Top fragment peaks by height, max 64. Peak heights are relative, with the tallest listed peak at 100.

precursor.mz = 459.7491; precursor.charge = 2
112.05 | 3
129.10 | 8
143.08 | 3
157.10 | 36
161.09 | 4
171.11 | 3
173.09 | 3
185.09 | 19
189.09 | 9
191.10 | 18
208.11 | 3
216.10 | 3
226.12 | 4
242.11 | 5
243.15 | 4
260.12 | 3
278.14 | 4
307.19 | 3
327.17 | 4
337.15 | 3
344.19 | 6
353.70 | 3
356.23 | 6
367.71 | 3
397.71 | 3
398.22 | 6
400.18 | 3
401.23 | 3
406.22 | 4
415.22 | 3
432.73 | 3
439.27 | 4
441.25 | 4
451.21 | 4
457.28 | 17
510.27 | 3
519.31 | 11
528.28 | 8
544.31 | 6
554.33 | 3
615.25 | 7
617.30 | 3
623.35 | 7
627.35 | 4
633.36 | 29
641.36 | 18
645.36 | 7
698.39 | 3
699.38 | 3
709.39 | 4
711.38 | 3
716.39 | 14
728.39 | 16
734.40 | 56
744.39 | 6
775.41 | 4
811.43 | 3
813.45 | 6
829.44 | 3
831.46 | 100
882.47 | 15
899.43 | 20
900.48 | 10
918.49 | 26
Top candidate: SPTNKISTA [0.99]
Elemental formula: C38H67N11O15 | Calculated mass: 917.4818 Da | Precursor error: +2.0 ppm | Explained intensity: 74% | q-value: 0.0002 | From protein: YEATS domain-containing protein 2 (YEATS2, Q9ULM3) | Position in protein: 519-527 | Observed mass: 917.484 Da
Matched peaks: a2 = 157.10; int ST-CO = 161.09; y2-H2O = 173.09; b2 = 185.09; int ST = 189.09; y2 = 191.10; int TN = 216.10; int NK = 243.15; y3-H2O = 260.12; y3 = 278.14; int TNK = 344.19; int NKI = 356.23; y7(2+) = 367.71; b4 = 400.18; b8-H2O(2+) = 406.22; b8(2+) = 415.22; int PTNK = 441.25; int TNKI = 457.28; b5-H2O = 510.27; y5 = 519.31; b5 = 528.28; int PTNKI = 554.33; b6-H2O = 623.35; y6 = 633.36; b6 = 641.36; y7-H2O = 716.39; b7 = 728.39; y7 = 734.40; b8-H2O = 811.43; y8-H2O = 813.45; b8 = 829.44; y8 = 831.46; parent = 918.49

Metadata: The biological source of the sample is Homo sapiens. Conditions of this sample: material: primary tumor tissue (large intestine); clinical group: mucinous adenocarcinoma; extract: HLA class I peptides (W6/32 immunoprecipitation). Keep in mind that nobody digested this sample with a protease before measuring it. For these measurements the instrument was Orbitrap Ascend.